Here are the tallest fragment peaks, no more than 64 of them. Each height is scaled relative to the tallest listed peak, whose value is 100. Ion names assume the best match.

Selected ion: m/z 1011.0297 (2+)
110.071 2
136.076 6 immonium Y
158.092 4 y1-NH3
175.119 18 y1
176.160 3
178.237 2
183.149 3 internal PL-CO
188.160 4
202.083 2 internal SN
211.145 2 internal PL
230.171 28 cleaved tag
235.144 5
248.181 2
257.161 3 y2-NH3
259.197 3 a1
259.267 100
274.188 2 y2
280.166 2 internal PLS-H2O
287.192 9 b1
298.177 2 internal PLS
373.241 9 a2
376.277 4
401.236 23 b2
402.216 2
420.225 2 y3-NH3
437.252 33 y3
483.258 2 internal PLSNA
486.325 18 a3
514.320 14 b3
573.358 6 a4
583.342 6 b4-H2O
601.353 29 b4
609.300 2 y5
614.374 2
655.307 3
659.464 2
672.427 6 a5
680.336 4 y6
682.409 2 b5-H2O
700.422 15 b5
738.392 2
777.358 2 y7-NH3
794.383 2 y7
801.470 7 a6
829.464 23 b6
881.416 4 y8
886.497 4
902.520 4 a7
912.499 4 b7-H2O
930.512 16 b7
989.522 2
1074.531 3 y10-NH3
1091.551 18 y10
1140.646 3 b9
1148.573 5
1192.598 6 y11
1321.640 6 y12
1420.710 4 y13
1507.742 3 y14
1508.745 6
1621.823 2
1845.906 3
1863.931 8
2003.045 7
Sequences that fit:
- (+229.16)-GNLSVETPLSNAGDYVR (very strong)
Calculated monoisotopic mass: 2020.0428 Da | Matched intensity: 68% | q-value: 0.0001 | Residues whose order the peaks leave open: P8-L9, G13-D14

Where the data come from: Sample organism: Bacillus subtilis PY79. Sample conditions: strain: PY79; material: mature spores; extract: high pH reversed-phase peptide fraction; fraction: 3. The proteins were cleaved with trypsin. Instrument of acquisition: Orbitrap Fusion.